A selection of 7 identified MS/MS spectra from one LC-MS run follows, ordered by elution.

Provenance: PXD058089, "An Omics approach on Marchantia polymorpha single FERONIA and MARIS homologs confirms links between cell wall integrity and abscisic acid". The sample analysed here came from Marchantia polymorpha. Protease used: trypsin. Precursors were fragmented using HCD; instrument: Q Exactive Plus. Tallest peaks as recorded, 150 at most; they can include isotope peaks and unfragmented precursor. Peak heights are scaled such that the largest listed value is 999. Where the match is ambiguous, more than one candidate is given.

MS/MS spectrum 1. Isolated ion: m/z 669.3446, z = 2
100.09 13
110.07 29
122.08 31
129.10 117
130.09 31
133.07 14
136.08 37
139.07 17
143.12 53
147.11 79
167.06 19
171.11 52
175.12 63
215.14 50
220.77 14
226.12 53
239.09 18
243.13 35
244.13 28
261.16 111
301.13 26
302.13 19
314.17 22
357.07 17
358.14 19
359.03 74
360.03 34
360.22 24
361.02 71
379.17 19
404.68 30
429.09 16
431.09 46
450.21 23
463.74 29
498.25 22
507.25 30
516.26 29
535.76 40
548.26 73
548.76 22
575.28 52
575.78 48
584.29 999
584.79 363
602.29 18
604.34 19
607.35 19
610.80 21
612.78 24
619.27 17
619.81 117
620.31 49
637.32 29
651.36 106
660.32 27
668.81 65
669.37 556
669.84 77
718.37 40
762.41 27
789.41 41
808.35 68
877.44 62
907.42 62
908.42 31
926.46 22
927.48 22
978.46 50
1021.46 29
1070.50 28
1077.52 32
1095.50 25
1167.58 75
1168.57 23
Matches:
1. VAPGSHASEAAVNK	0.99
PTMs: none
Formula: C56H92N18O20
Mass error: +0.8 ppm
Precursor neutral mass: 1336.675 Da
Order not fixed by the main ion series: S8-A10
Annotated peaks:
147.11 → y1
261.16 → y2
360.22 → y3
718.37 → y7
789.41 → y8
926.46 → y9
463.74 → y9^2+
507.25 → y10^2+
1070.50 → y11
535.76 → y11^2+
1167.58 → y12
584.29 → y12^2+
619.81 → y13^2+
171.11 → b2
907.42 → b10
978.46 → b11
1077.52 → b12
129.10 → y1-H2O
130.09 → y1-NH3
244.13 → y2-NH3
498.25 → y10-H2O^2+
575.28 → y12-H2O^2+
610.80 → y13-H2O^2+
143.12 → a2
226.12 → int(APG)
450.21 → int(PGSHA)
110.07 → imm. H
575.78 → y12-H2O^2+ 13C
584.79 → y12^2+ 13C
620.31 → y13^2+ 13C
908.42 → b10 13C
1168.57 → y12 13C
Probable second peptide in the scan: LEAM[+15.9949]DSATAEKR [z=2] - y1 175.12, b2 243.13, b3 314.17, y5 604.34, y7 762.41, y8 877.44

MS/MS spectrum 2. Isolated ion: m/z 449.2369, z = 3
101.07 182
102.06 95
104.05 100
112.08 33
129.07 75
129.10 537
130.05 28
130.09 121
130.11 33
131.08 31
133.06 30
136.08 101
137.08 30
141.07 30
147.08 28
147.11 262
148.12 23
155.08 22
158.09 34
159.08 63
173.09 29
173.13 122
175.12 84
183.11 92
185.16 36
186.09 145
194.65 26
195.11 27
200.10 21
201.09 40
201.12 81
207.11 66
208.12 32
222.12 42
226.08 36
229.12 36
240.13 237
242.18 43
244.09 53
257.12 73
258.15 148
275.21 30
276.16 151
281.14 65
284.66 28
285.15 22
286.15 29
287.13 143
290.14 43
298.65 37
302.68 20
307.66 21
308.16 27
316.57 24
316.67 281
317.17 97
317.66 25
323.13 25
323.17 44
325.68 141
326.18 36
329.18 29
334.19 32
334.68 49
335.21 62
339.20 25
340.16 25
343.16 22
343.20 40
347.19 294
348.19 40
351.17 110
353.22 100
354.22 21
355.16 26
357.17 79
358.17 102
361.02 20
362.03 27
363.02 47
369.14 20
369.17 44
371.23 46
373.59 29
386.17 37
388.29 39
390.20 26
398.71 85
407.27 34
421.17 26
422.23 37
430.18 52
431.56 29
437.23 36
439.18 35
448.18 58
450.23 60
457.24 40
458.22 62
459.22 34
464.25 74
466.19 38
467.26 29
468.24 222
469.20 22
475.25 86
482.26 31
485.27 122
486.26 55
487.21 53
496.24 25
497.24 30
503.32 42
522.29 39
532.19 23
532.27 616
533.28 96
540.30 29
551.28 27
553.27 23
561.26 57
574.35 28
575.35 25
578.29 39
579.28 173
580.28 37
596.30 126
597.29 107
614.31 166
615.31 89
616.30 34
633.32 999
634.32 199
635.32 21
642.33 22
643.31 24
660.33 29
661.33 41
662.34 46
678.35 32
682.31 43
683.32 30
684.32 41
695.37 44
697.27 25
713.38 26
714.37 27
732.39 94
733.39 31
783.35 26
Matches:
1. EKLDQVTGQAEK	0.99
PTMs: none
Formula: C56H96N16O22
Mass error: +0.3 ppm
Source protein: Uncharacterized protein (AXG93_1478s1080, A0A176VNK7)
Precursor neutral mass: 1344.689 Da
Order not fixed by the main ion series: E1-K2
Annotated peaks:
147.11 → y1
276.16 → y2
347.19 → y3
475.25 → y4
532.27 → y5
633.32 → y6
317.17 → y6^2+
732.39 → y7
258.15 → b2
371.23 → b3
486.26 → b4
614.31 → b5
307.66 → b5^2+
713.38 → b6
129.10 → y1-H2O
130.09 → y1-NH3
329.18 → y3-H2O
457.24 → y4-H2O
458.22 → y4-NH3
308.16 → y6-H2O^2+
714.37 → y7-H2O
240.13 → b2-H2O
353.22 → b3-H2O
468.24 → b4-H2O
596.30 → b5-H2O
597.29 → b5-NH3
298.65 → b5-H2O^2+
695.37 → b6-H2O
398.71 → b7-H2O^2+
102.06 → a1
131.08 → int(TG-CO)
141.07 → int(TG-H2O)
158.09 → int(GQ-CO)
159.08 → int(TG)
173.09 → int(AE-CO)
173.13 → int(VT-CO)
183.11 → int(VT-H2O)
186.09 → int(GQ)
200.10 → int(QA)
201.09 → int(AE)
201.12 → int(VT)
229.12 → int(LD)
242.18 → int(KL)
244.09 → int(DQ)
257.12 → int(GQA)
287.13 → int(TGQ)
343.16 → int(DQV)
357.17 → int(LDQ)
358.17 → int(TGQA)
386.17 → int(GQAE)
485.27 → int(KLDQ)
101.07 → imm. Q
130.11 → y1-H2O 13C
148.12 → y1 13C
348.19 → y3 13C
354.22 → b3-H2O 13C
459.22 → y4-NH3 13C
533.28 → y5 13C
615.31 → b5 13C
634.32 → y6 13C
635.32 → y6 13C2
733.39 → y7 13C

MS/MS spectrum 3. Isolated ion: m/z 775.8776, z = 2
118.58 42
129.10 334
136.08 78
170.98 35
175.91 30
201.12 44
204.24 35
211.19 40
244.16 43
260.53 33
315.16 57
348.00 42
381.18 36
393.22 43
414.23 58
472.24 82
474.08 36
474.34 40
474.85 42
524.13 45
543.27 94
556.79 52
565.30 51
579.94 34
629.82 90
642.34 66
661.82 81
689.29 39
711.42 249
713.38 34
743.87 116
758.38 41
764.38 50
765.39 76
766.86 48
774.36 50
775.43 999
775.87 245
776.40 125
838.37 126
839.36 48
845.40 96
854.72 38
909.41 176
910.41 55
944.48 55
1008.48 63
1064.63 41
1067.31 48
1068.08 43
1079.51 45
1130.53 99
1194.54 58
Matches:
1. DLKDAVAGGNTQSM[+15.9949]K	0.99
PTMs: oxidation on M14
Formula: C62H107N19O25S
Mass error: +0.0 ppm
Source protein: Uncharacterized protein (AXG93_1409s1230, A0A176WKT2)
Precursor neutral mass: 1549.741 Da
Order not fixed by the main ion series: D1-L2, G8-Q12, S13-K15
Annotated peaks:
381.18 → y3
838.37 → y8
909.41 → y9
1008.48 → y10
1079.51 → y11
1194.54 → y12
661.82 → y13^2+
472.24 → b4
543.27 → b5
642.34 → b6
713.38 → b7
129.10 → y1-H2O
845.40 → y9-CH4SO
944.48 → y10-CH4SO
1130.53 → y12-CH4SO
629.82 → y13-CH4SO^2+
201.12 → a2
743.87 → prec-CH4SO^2+
766.86 → prec-H2O^2+
775.87 → prec^2+
315.16 → int(KDA)
414.23 → int(KDAV)
910.41 → y9 13C

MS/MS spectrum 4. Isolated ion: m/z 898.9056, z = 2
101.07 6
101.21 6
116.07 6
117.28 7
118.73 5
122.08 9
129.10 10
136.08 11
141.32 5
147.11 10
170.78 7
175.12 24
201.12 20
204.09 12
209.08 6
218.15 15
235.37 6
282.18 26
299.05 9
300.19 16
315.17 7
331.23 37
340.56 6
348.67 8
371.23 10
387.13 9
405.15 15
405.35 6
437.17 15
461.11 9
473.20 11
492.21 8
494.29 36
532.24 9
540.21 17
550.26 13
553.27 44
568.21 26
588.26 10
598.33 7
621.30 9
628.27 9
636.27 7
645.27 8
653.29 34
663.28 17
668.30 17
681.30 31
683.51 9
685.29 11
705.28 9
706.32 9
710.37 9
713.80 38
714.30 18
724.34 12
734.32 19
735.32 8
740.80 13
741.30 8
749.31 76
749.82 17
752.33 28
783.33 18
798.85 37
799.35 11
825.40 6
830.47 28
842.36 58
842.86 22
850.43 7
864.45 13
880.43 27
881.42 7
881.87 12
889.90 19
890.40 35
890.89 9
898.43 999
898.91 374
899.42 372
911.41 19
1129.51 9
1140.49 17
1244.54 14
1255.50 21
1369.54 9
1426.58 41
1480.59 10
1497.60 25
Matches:
1. ISVAGNDNDKDDGSYAR	0.99
PTMs: none
Formula: C72H113N23O31
Mass error: -0.4 ppm
Precursor neutral mass: 1795.797 Da
Order not fixed by the main ion series: N8-D9, G13-A16
Annotated peaks:
175.12 → y1
553.27 → y5
668.30 → y6
783.33 → y7
911.41 → y8
1140.49 → y10
1255.50 → y11
628.27 → y11^2+
1369.54 → y12
685.29 → y12^2+
1426.58 → y13
713.80 → y13^2+
1497.60 → y14
749.31 → y14^2+
798.85 → y15^2+
842.36 → y16^2+
201.12 → b2
300.19 → b3
371.23 → b4
1129.51 → b11
1244.54 → b12
705.28 → y13-NH3^2+
1480.59 → y14-NH3
740.80 → y14-NH3^2+
282.18 → b3-H2O
889.90 → prec-H2O^2+
890.40 → prec-NH3^2+
898.91 → prec^2+
315.17 → int(SVAG)
136.08 → imm. Y
714.30 → y13^2+ 13C
741.30 → y14-NH3^2+ 13C
749.82 → y14^2+ 13C
799.35 → y15^2+ 13C
842.86 → y16^2+ 13C

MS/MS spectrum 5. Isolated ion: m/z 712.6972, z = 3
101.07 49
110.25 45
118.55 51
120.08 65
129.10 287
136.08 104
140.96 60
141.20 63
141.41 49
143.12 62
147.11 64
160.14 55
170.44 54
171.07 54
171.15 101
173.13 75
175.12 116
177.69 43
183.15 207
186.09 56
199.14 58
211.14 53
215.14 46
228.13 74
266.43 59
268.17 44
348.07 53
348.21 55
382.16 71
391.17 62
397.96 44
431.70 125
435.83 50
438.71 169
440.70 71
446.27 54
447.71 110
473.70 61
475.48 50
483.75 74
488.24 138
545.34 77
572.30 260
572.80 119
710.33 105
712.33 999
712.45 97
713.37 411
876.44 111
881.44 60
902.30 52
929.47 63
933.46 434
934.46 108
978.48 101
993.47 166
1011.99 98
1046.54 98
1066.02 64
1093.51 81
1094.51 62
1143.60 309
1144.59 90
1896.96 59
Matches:
1. IPNM[+15.9949]THPSVPIGSEDVATVR	0.99
PTMs: oxidation on M4
Formula: C91H150N26O31S
Mass error: +0.8 ppm
Precursor neutral mass: 2135.070 Da
Order not fixed by the main ion series: N3-H6, P7-S8, S13-D15, A17-V19
Annotated peaks:
175.12 → y1
446.27 → y4
545.34 → y5
876.44 → y8
933.46 → y9
1046.54 → y10
1143.60 → y11
572.30 → y11^2+
1011.99 → y19^2+
211.14 → b2
710.33 → b6
447.71 → b8^2+
993.47 → b9
438.71 → b8-H2O^2+
488.24 → b9-H2O^2+
183.15 → a2
268.17 → int(PIG)
572.80 → y11^2+ 13C
934.46 → y9 13C

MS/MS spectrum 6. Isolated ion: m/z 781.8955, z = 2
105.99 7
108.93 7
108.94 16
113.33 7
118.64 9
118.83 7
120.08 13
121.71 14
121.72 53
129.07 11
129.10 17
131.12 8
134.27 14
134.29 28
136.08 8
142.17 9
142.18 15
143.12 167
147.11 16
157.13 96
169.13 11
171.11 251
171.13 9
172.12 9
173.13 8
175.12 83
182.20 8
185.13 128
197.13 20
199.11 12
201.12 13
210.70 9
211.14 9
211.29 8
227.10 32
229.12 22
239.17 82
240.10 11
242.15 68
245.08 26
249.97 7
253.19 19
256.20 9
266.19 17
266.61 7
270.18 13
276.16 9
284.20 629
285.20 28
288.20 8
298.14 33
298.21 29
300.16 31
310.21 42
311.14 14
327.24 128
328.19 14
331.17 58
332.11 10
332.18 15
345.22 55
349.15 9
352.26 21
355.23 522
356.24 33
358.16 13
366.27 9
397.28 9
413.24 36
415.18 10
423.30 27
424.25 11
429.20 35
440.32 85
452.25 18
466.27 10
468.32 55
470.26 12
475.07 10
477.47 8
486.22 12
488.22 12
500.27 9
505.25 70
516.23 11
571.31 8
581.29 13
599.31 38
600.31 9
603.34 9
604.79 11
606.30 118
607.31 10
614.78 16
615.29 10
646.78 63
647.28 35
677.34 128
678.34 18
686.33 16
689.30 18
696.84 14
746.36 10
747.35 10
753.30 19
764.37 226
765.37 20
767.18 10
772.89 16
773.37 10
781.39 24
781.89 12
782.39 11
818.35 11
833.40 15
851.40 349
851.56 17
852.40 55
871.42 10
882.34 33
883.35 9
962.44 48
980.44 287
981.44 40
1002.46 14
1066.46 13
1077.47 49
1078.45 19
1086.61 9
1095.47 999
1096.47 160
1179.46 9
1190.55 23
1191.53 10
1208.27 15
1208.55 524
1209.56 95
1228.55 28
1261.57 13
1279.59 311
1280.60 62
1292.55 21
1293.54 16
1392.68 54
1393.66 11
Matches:
1. GILAIDESSATC[+57.0215]GLR	0.99
PTMs: carbamidomethylation on C12
Formula: C64H111N19O24S
Mass error: -0.4 ppm
Precursor neutral mass: 1561.776 Da
Order not fixed by the main ion series: G1-I2
Annotated peaks:
175.12 → y1
288.20 → y2
345.22 → y3
505.25 → y4
606.30 → y5
677.34 → y6
764.37 → y7
851.40 → y8
980.44 → y9
1095.47 → y10
1208.55 → y11
604.79 → y11^2+
1279.59 → y12
1392.68 → y13
696.84 → y13^2+
171.11 → b2
284.20 → b3
355.23 → b4
468.32 → b5
488.22 → y4-NH3
746.36 → y7-H2O
747.35 → y7-NH3
833.40 → y8-H2O
962.44 → y9-H2O
1077.47 → y10-H2O
1078.45 → y10-NH3
1190.55 → y11-H2O
1191.53 → y11-NH3
1261.57 → y12-H2O
266.19 → b3-H2O
143.12 → a2
256.20 → a3
327.24 → a4
440.32 → a5
772.89 → prec-H2O^2+
773.37 → prec-NH3^2+
781.89 → prec^2+
157.13 → int(LA-CO)
185.13 → int(LA)
201.12 → int(ID-CO)
229.12 → int(ID)
245.08 → int(DE)
298.21 → int(ILA)
300.16 → int(AID)
332.11 → int(DES)
358.16 → int(IDE)
413.24 → int(LAID)
429.20 → int(AIDE)
172.12 → b2 13C
285.20 → b3 13C
356.24 → b4 13C
607.31 → y5 13C
678.34 → y6 13C
765.37 → y7 13C
782.39 → prec^2+ 13C
852.40 → y8 13C
981.44 → y9 13C
1096.47 → y10 13C
1209.56 → y11 13C
1280.60 → y12 13C

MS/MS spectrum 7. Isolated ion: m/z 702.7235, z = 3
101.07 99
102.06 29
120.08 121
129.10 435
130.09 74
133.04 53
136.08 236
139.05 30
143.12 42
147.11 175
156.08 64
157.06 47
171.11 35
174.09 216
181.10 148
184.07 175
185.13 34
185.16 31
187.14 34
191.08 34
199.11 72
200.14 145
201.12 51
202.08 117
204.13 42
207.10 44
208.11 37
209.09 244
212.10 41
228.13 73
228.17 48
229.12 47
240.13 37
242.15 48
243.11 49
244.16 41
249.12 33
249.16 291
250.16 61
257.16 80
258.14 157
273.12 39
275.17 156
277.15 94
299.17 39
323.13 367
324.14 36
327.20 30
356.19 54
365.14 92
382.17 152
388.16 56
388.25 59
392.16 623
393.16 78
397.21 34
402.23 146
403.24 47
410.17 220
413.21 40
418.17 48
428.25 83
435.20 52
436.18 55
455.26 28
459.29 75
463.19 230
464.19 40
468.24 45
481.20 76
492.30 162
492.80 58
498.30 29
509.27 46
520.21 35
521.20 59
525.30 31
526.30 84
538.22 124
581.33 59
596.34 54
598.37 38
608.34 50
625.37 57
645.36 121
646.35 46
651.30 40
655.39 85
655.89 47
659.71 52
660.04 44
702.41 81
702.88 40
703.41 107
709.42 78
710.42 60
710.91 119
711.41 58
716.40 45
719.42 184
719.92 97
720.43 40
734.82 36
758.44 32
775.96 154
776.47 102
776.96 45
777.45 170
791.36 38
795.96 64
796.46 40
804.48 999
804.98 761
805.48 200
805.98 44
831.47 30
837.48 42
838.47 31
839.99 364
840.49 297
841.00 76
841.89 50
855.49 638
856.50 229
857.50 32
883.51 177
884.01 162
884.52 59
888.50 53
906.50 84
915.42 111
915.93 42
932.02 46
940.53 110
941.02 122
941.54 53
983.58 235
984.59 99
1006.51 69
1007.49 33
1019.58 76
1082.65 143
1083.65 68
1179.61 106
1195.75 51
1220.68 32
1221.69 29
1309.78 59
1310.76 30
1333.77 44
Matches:
1. EPNSAGLQNLVKPLGEAIQK	0.99
PTMs: none
Formula: C92H156N26O30
Mass error: +0.3 ppm
Source protein: C-CAP/cofactor C-like domain-containing protein (AXG93_613s1030, A0A176VNS2)
Precursor neutral mass: 2105.149 Da
Order not fixed by the main ion series: G15-E16
Annotated peaks:
147.11 → y1
275.17 → y2
388.25 → y3
459.29 → y4
645.36 → y6
758.44 → y7
855.49 → y8
428.25 → y8^2+
983.58 → y9
492.30 → y9^2+
1082.65 → y10
598.37 → y11^2+
1309.78 → y12
655.39 → y12^2+
719.42 → y13^2+
775.96 → y14^2+
804.48 → y15^2+
839.99 → y16^2+
883.51 → y17^2+
940.53 → y18^2+
659.71 → y19^3+
129.10 → y1-H2O
130.09 → y1-NH3
257.16 → y2-H2O
258.14 → y2-NH3
837.48 → y8-H2O
710.91 → y13-NH3^2+
795.96 → y15-NH3^2+
831.47 → y16-NH3^2+
932.02 → y18-NH3^2+
209.09 → b2-H2O
323.13 → b3-H2O
410.17 → b4-H2O
481.20 → b5-H2O
538.22 → b6-H2O
651.30 → b7-H2O
102.06 → a1
199.11 → a2
143.12 → int(GL-CO)
171.11 → int(GL)
174.09 → int(NS-CO)
184.07 → int(NS-H2O)
185.13 → int(AI)
200.14 → int(NL-CO)
202.08 → int(NS)
212.10 → int(PN)
228.13 → int(NL)
228.17 → int(VK)
242.15 → int(LQ)
243.11 → int(QN)
273.12 → int(NSA)
299.17 → int(GLQ)
327.20 → int(NLV)
356.19 → int(LQN)
397.21 → int(PLGE)
455.26 → int(QNLV)
468.24 → int(PLGEA)
581.33 → int(PLGEAI)
101.07 → imm. Q
324.14 → b3-H2O 13C
492.80 → y9^2+ 13C
646.35 → y6 13C
655.89 → y12^2+ 13C
660.04 → y19^3+ 13C
711.41 → y13-NH3^2+ 13C
719.92 → y13^2+ 13C
720.43 → y13^2+ 13C2
776.47 → y14^2+ 13C
776.96 → y14^2+ 13C2
796.46 → y15-NH3^2+ 13C
804.98 → y15^2+ 13C
805.48 → y15^2+ 13C2
805.98 → y15^2+ 13C3
840.49 → y16^2+ 13C
841.00 → y16^2+ 13C2
856.50 → y8 13C
857.50 → y8 13C2
884.01 → y17^2+ 13C
984.59 → y9 13C
1083.65 → y10 13C